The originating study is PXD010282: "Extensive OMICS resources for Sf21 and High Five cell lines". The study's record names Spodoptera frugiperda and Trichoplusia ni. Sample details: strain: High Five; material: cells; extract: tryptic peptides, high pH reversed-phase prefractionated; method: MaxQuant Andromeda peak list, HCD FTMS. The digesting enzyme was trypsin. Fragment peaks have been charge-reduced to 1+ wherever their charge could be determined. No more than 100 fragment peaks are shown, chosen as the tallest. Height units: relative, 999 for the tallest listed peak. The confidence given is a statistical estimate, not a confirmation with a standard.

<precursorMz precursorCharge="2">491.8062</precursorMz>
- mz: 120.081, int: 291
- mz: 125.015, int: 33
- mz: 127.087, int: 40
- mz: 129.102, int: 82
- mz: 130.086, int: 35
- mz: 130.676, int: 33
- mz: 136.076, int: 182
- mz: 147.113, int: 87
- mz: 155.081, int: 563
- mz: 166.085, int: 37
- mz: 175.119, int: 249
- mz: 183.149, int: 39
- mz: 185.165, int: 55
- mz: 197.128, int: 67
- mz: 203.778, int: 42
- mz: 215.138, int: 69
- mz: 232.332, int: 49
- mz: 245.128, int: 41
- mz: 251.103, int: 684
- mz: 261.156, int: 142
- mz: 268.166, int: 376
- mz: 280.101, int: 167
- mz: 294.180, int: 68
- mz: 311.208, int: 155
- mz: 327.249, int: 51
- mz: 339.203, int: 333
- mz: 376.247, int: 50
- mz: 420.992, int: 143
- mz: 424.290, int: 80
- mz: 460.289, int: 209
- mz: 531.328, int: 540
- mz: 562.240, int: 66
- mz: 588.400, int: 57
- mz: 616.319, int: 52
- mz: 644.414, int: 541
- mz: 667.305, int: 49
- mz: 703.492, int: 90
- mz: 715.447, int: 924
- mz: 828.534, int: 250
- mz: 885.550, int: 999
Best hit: PGLALATALR (0.99)
Modified residues: none
Monoisotopic mass: 981.5971 Da
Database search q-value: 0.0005
Stretches of unproven order: T7-L9
Annotated peaks:
127.087,a2
155.081,b2
175.119,y1
268.166,b3
311.208,a4
339.203,b4
460.289,y4
531.328,y5
644.414,y6
715.447,y7
828.534,y8
885.550,y9